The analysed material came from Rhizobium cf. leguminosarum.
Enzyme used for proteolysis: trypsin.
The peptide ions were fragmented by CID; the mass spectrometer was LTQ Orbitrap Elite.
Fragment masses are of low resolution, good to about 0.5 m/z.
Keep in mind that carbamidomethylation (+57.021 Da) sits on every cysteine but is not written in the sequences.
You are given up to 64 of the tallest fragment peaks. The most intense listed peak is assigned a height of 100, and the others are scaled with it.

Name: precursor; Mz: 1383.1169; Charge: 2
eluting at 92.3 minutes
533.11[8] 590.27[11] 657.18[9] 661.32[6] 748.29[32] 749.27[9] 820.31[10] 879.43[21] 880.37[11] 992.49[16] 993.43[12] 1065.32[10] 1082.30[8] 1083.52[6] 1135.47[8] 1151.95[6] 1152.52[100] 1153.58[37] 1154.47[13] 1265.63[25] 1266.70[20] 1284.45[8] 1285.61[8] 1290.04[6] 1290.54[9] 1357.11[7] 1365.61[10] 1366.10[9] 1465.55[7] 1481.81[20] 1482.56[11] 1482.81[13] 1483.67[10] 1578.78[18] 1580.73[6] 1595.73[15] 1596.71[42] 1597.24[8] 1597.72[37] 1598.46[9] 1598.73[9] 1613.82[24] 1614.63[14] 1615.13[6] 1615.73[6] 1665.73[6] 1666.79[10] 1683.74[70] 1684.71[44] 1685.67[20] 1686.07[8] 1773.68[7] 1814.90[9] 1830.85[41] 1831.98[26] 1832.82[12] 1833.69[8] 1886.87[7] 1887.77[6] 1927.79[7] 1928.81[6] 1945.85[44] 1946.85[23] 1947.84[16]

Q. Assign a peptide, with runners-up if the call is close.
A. VSNLENYDFSDTDICLMSAGGEISK [0.99]

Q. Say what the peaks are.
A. 590.27 [y6] | 657.18 [b6] | 661.32 [y7] | 748.29 [y8] | 749.27 [y8 13C] | 820.31 [b7] | 879.43 [y9] | 880.37 [y9 13C] | 992.49 [y10] | 993.43 [y10 13C] | 1065.32 [b9-NH3] | 1135.47 [y11-NH3] | 1152.52 [y11] | 1153.58 [y11 13C] | 1265.63 [y12] | 1266.70 [y12 13C] | 1284.45 [b11] | 1285.61 [b11 13C] | 1290.54 [y23++] | 1481.81 [y14] | 1482.56 [b13-H2O] | 1578.78 [y15-H2O] | 1595.73 [b14-H2O] | 1596.71 [y15] | 1613.82 [b14] | 1614.63 [b14 13C] | 1665.73 [y16-H2O] | 1666.79 [y16-NH3] | 1683.74 [y16] | 1684.71 [y16 13C] | 1773.68 [b15] | 1830.85 [y17] | 1831.98 [y17 13C] | 1886.87 [b16] | 1887.77 [b16 13C] | 1927.79 [y18-H2O] | 1945.85 [y18] | 1946.85 [y18 13C]

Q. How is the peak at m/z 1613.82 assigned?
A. You are looking at b14 at m/z 1613.82, which corresponds to the first 14 residues (VSNLENYDFSDTDI), charge 1+.